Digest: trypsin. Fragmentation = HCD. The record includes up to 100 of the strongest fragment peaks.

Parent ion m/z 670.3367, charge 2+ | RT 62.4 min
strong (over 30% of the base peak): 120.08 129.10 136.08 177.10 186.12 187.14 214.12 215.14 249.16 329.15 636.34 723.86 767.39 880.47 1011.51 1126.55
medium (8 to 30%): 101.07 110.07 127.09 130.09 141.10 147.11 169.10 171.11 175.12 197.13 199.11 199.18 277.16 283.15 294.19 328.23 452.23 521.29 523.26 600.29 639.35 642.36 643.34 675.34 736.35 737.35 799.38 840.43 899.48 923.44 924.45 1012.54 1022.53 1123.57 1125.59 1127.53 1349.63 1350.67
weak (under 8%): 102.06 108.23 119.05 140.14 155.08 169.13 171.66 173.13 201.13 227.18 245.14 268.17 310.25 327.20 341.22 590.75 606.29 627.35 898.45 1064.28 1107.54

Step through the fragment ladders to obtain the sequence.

The precursor is at m/z 670.3367, its charge is 2+, and its neutral mass is 1338.659 Da.

The y series is read from the C-terminus and starts from water plus a proton (19.018):
y1 175.12: +156.10 = R
y3 452.23: +277.11 = maybe N + Y; order not shown
y4 523.26: +71.03 = A
y5 636.34: +113.08 = L/I
y6 767.39: +131.05 = M
y7 880.47: +113.08 = L/I
y8 1011.51: +131.04 = M
y9 1126.55: +115.04 = D
Between the last y ion and the whole peptide (MH+): 213.12 = maybe G + R, or N + V; order not shown

b ladder as read from the N-terminus, with a proton (1.007) as the base:
b2 214.12: +213.11 = maybe G + R, or N + V; order not shown
b3 329.15: +115.03 = D

That gives [213.11]DMLMLA[277.11]R; these steps do not settle the rest. Each L may be isoleucine.

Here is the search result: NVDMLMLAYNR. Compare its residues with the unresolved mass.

NV accounts for the 213.11 gap (calc. 213.111).
YN accounts for the 277.11 gap (calc. 277.106).
Total: 1338.642 Da calculated, 1338.659 Da from the precursor.

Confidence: very likely, 90%
Labelled peaks:
immonium Y: 136.08
y1: 175.12
a2: 186.12
b2: 214.12
b3: 329.15
y3: 452.23
y4: 523.26
y5: 636.34
y6: 767.39
b7-H2O: 799.38
y7: 880.47
y8: 1011.51
y9: 1126.55